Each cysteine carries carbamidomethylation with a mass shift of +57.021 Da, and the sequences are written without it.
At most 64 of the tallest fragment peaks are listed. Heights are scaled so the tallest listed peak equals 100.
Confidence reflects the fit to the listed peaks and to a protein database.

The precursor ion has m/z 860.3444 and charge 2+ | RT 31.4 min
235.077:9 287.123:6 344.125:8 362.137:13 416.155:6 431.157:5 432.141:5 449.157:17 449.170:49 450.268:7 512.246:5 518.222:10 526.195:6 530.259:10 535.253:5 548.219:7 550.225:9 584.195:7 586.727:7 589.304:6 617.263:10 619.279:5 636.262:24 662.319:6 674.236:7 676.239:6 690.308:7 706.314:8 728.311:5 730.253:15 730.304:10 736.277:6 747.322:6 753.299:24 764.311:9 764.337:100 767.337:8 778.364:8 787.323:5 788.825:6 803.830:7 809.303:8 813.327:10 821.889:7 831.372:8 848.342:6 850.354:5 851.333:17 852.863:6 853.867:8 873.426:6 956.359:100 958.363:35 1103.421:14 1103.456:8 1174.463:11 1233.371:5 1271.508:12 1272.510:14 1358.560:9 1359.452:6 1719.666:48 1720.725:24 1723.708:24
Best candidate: DVM(+15.99)SPAFPEGPCMHE
How sure: 0.99
Runners-up: n/a
Modifications: oxidation on M3
Chemical formula: C72H106N18O25S3
Intensity explained: 50%
Backbone bonds with an ion: 8 of 14
Observed mass: 1718.674 Da
Termini: one end was not made by the enzyme
Peaks accounted for: b7 = 764.337, y8 = 956.359, b4 = 449.170, y11(2+) = 636.262, y13(2+) = 753.299, prec-18(2+) = 851.333, y6 = 730.253, y9 = 1103.421, y11 13C = 1272.510, b3 = 362.137, y11 = 1271.508, y10 = 1174.463, b6 = 617.263, y12 = 1358.560, b3-18 = 344.125, y3 = 416.155, b4-18 = 431.157

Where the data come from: Taxonomy: Caulobacter vibrioides NA1000. Sample details: strain: NA1000; medium: PYE. Digested with trypsin. These spectra were measured on timsTOF Pro.